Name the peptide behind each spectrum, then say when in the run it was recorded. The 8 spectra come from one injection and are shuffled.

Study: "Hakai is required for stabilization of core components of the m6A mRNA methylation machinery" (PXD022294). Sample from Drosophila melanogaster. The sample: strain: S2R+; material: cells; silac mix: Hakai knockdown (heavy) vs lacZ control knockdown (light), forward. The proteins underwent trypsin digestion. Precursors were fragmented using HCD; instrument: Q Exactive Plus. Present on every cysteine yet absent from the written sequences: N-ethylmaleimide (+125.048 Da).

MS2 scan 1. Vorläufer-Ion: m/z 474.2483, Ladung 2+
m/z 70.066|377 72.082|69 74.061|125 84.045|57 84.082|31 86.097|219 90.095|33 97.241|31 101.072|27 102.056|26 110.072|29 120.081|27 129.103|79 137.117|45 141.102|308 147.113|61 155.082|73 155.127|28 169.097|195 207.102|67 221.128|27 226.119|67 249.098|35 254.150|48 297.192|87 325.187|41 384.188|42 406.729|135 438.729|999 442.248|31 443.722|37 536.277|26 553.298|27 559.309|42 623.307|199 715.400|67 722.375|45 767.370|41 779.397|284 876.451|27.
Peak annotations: {"imm. P": 70.066, "imm. V": 72.082, "imm. K-NH3": 84.082, "imm. L/I": 86.097, "y1-H2O": 129.103, "a2": 141.102, "y1": 147.113, "int PG": 155.082, "b2": 169.097, "b3": 226.119, "int PGV": 254.150, "a4": 297.192, "b4": 325.187, "y8-CH4SO++": 406.729, "y8++": 438.729, "precursor-CH4SO++": 442.248, "y4": 536.277, "y5-CH4SO": 559.309, "y5": 623.307, "y7-CH4SO": 715.400, "y6": 722.375, "y7": 779.397, "y8": 876.451}
Putative peptide: APGVSQ(+0.98)M(+15.99)LK
How sure: fairly confident, 95%
Eluted at 32.6 min

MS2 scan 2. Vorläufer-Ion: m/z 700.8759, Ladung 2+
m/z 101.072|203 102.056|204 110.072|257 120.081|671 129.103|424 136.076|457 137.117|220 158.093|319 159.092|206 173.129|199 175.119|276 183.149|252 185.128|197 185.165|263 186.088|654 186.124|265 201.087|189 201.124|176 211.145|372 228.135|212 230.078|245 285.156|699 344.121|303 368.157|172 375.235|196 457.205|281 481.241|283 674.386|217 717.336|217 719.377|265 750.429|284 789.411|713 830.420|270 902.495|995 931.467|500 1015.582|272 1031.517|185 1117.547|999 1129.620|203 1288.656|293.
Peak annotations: {"a1": 102.056, "y1-NH3": 158.093, "y1": 175.119, "b2": 201.087, "b4-H2O": 368.157, "y3": 375.235, "b5-H2O": 481.241, "y6": 674.386, "y7": 789.411, "y8": 902.495, "y9": 1015.582, "y10": 1129.620}
Putative peptide: EAANLLN(+0.98)DALSIR
How sure: confident, 99%
Eluted at 130.1 min

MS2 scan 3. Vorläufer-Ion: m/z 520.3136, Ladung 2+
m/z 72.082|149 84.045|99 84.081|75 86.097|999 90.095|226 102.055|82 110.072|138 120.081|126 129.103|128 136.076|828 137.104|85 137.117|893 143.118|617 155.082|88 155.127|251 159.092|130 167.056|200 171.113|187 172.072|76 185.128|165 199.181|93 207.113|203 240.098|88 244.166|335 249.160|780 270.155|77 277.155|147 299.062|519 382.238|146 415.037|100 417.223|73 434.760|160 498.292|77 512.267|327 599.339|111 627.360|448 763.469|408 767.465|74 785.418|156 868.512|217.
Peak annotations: {"imm. L/I": 86.097, "imm. F": 120.081, "imm. Y": 136.076, "y1-H2O": 137.117, "y1": 155.127, "a2": 249.160, "y2": 270.155, "b2": 277.155, "y6++": 382.238, "y3": 417.223, "y5": 627.360, "y6": 763.469}
Putative peptide: YIK(+8.01)PLFDK(+8.01)
How sure: confident, 99%
Eluted at 55.5 min

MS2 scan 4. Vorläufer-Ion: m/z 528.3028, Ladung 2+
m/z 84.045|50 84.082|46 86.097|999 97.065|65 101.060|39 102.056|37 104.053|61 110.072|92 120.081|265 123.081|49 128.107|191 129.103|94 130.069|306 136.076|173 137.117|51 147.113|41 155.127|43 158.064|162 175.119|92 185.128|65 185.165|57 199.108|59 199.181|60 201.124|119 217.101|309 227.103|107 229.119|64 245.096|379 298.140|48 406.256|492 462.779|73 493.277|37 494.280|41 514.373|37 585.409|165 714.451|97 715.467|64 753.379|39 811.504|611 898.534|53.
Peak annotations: {"imm. E-H2O": 84.045, "imm. L/I": 86.097, "imm. E": 102.056, "imm. M": 104.053, "a1": 130.069, "b1": 158.064, "y1": 175.119, "int AI": 185.128, "int PE-CO": 199.108, "a2": 217.101, "int PE": 227.103, "b2": 245.096, "int PEA": 298.140, "y7++": 406.256, "y4": 514.373, "y5": 585.409, "y6": 714.451, "y7": 811.504, "y8": 898.534}
Putative peptide: (+26.02)-MSPEAILLR
How sure: fairly confident, 85%
Eluted at 130.7 min

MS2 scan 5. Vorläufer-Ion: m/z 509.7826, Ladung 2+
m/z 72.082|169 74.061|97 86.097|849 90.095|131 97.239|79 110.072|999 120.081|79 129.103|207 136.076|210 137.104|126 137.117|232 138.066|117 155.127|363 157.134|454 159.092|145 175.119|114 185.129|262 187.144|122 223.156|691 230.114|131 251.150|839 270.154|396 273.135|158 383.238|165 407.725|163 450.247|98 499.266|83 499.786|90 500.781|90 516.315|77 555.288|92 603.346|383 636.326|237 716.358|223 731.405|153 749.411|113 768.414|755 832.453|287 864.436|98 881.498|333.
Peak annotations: {"imm. L/I": 86.097, "imm. H": 110.072, "y1-H2O": 137.117, "y1": 155.127, "imm. W": 159.092, "a2": 223.156, "b2": 251.150, "y2": 270.154, "y3": 383.238, "b5": 450.247, "precursor-H2O++": 500.781, "b6": 636.326, "b7-H2O": 731.405, "b7": 749.411, "y7": 768.414, "b8": 864.436, "y8": 881.498}
Putative peptide: HLGAAWIDK(+8.01)
How sure: confident, 99%
Eluted at 50.7 min

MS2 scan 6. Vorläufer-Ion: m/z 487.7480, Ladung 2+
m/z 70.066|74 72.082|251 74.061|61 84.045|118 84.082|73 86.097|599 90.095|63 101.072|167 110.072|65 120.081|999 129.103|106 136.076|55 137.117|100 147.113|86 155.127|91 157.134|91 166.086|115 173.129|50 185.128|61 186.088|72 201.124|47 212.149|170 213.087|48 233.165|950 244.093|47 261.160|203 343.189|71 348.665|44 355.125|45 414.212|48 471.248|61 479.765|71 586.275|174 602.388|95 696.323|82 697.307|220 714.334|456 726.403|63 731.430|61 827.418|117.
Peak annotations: {"imm. Q-NH3": 84.045, "imm. L/I": 86.097, "imm. Q": 101.072, "imm. F": 120.081, "y1-H2O": 137.117, "y1": 155.127, "y2": 212.149, "a2": 233.165, "int QD": 244.093, "b2": 261.160, "y3": 343.189, "y6-H2O++": 348.665, "y7++": 414.212, "y4": 471.248, "y5": 586.275, "y6-H2O": 696.323, "y6-NH3": 697.307, "y6": 714.334, "y7": 827.418}
Putative peptide: FLQDQMGK(+8.01)
How sure: confident, 99%
Eluted at 42.5 min

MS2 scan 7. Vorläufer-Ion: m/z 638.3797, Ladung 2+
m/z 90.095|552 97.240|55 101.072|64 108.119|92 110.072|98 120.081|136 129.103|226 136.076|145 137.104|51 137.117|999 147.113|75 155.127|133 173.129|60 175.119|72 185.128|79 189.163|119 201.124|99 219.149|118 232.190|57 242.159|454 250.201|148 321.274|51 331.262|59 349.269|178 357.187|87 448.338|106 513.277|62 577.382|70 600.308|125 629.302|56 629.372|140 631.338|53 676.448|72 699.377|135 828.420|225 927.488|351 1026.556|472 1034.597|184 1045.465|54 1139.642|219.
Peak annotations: {"y1-H2O": 137.117, "y1": 155.127, "b2-H2O": 232.190, "y2": 242.159, "b2": 250.201, "a3": 321.274, "b3-H2O": 331.262, "b3": 349.269, "y3": 357.187, "b4": 448.338, "y5": 513.277, "b5": 577.382, "y6": 600.308, "precursor-H2O++": 629.372, "b6": 676.448, "y7": 699.377, "y8": 828.420, "y9": 927.488, "y10": 1026.556, "b10": 1034.597, "y11": 1139.642}
Putative peptide: K(+8.01)LVVEVSGVDSK(+8.01)
How sure: confident, 99%
Eluted at 53.3 min

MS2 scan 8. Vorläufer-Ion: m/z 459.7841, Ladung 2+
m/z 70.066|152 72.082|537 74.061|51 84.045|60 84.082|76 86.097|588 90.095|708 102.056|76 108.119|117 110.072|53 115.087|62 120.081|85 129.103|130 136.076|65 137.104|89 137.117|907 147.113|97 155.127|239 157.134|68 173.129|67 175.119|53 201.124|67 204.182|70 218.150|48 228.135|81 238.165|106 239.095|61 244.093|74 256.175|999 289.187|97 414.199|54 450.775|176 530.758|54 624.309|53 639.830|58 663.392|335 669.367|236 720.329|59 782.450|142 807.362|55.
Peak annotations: {"imm. T": 74.061, "imm. L/I": 86.097, "y1-H2O": 137.117, "y1": 155.127, "y2-H2O": 238.165, "y2": 256.175, "int NLAD": 414.199, "precursor-H2O++": 450.775, "b6": 663.392, "y6": 669.367, "y7": 782.450}
Putative peptide: K(+8.01)INLADTK(+8.01)
How sure: confident, 99%
Eluted at 20.2 min